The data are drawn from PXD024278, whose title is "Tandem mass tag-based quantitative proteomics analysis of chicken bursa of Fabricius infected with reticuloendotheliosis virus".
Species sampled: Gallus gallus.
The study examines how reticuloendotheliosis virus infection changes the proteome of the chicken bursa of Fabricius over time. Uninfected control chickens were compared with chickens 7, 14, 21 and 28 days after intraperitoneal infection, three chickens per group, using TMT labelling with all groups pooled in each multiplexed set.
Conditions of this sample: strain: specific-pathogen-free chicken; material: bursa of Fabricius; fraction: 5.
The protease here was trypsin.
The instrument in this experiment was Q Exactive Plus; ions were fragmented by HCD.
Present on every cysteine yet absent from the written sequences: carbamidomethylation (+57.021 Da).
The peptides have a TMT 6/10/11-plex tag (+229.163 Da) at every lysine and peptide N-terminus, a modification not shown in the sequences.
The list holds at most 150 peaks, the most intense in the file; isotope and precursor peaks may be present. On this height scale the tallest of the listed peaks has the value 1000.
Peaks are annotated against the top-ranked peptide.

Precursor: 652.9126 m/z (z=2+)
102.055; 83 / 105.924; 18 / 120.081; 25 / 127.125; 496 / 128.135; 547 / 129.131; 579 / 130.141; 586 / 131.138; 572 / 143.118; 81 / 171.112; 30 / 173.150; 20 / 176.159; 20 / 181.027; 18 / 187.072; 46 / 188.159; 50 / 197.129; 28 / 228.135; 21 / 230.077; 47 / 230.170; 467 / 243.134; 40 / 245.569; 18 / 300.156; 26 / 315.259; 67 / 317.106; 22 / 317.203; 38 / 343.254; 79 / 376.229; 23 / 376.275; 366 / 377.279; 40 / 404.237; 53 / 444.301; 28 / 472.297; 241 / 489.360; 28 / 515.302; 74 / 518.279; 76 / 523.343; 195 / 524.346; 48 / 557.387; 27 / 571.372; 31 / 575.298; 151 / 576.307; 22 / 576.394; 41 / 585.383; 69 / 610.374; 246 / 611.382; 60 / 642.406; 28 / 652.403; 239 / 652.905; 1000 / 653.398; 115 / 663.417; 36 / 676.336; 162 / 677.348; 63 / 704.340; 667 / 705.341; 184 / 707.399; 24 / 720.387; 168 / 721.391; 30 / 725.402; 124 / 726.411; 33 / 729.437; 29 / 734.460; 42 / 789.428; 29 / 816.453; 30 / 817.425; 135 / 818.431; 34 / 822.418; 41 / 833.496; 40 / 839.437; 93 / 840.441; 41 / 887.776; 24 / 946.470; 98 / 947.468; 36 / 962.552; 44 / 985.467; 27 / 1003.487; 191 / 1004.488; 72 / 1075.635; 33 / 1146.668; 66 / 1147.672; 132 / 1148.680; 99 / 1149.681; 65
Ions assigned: y1 at 376.275 | y2 at 489.360 | y3 at 576.394 | y4 at 663.417 | y5 at 734.460 | b1 at 343.254 | b2 at 472.297 | b3 at 571.372 | b4 at 642.406 | b5 at 729.437 | b6 at 816.453 | a1 at 315.259 | a2 at 444.301 | int EVA at 300.156 | Imm-E at 102.055 | tag ion at 230.170 | reporter at 127.125 | reporter at 128.135 | reporter at 129.131 | reporter at 130.141 | reporter at 131.138 | y1 M+1 at 377.279
Matches:
- IEVASSIK [firm]
Modifications: only the fixed ones
Monoisotopic mass: 1303.8117 Da
Taxon: Gallus gallus
Measured neutral mass: 1303.811 Da
Probably mixed in: SSNGEIEGLNDSFK/3 at m/z 652.34, with b2 at 404.237 | b3 at 518.279 | y2 at 523.343 | b4 at 575.298 | y3 at 610.374 | b5 at 704.340 | y4 at 725.402 | b6 at 817.425 | b7 at 946.470 | b8 at 1003.487